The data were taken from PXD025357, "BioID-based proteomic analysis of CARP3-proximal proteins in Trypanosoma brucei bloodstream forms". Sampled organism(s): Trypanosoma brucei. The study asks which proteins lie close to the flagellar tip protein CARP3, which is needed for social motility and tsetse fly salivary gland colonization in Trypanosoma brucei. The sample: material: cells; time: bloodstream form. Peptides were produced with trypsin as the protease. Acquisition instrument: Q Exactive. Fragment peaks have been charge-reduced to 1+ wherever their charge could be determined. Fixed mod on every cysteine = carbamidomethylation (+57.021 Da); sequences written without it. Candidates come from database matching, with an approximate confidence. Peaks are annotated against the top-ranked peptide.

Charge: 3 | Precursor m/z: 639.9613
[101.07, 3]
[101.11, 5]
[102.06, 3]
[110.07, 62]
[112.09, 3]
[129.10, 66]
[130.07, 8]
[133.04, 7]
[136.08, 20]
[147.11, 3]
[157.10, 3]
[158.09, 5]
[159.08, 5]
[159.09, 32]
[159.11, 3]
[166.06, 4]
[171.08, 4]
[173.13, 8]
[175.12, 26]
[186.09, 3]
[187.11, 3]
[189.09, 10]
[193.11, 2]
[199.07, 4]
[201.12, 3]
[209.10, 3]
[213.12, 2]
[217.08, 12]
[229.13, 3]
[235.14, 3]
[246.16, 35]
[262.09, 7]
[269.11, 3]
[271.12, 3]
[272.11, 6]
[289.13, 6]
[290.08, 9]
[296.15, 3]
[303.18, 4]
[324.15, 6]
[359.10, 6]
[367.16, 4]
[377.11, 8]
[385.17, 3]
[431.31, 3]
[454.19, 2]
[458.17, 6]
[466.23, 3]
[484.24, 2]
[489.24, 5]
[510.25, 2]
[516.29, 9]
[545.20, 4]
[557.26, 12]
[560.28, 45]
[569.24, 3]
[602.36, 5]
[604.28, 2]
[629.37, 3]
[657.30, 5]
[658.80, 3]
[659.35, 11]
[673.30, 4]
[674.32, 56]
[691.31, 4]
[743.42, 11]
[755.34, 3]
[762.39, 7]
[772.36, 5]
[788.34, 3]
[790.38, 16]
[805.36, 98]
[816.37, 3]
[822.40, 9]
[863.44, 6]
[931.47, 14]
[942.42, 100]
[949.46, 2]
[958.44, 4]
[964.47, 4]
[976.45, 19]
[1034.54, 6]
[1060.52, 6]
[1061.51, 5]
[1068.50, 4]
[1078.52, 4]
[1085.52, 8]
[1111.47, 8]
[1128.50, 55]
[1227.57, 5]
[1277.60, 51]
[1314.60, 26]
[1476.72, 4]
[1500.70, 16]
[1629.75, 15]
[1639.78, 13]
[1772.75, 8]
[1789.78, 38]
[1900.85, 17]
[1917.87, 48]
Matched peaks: 175.12 y1 +R; 246.16 y2 +A; 489.24 y4 +NE; 560.28 y5 +A; 674.32 y6 +N; 805.36 y7 +M; 942.42 y8 +H; 1128.50 y9 +W; 1227.57 y10 +V; 1314.60 y11 +S; 1500.70 y13 +SV; 1629.75 y14 +E; 1789.78 y15 +C; 289.13 b2 +KC; 604.28 b5 +ESV; 691.31 b6 +S; 790.38 b7 +V; 976.45 b8 +W; 557.26 b9++ +H; 158.09 y1-NH3; 229.13 y2-NH3; 657.30 y6-NH3; 788.34 y7-NH3; 1111.47 y9-NH3; 1772.75 y15-NH3; 271.12 b2-H2O; 272.11 b2-NH3; 673.30 b6-H2O; 772.36 b7-H2O; 958.44 b8-H2O; 101.11 a1; 1917.87 parent; 159.11 internal SV-CO; 186.09 internal NA; 187.11 internal SV; 189.09 internal ES-CO; 199.07 internal ES-H2O; 217.08 internal ES; 262.09 internal CE-CO; 269.11 internal HM; 290.08 internal CE; 296.15 internal WH-CO; 324.15 internal WH; 359.10 internal CES-H2O; 377.11 internal CES; 454.19 internal HMNA; 510.25 internal SVWH; 102.06 imm E; 110.07 imm H; 112.09 imm R-NH3; 133.04 imm C(cam); 159.09 imm W
Sequences that fit:
#1 KCESVSVWHMNANEAR - very strong, 99%
Theoretical neutral mass: 1916.8622 Da | Error: -0.0 ppm | Bond coverage: 13 of 15 | Protein match: Glycerol-3-phosphate dehydrogenase [NAD(+)], glycosomal (GPD, P90593) | Residues: 30-45 | Species: Trypanosoma brucei | Stretches of unproven order: S4-V5, N13-E14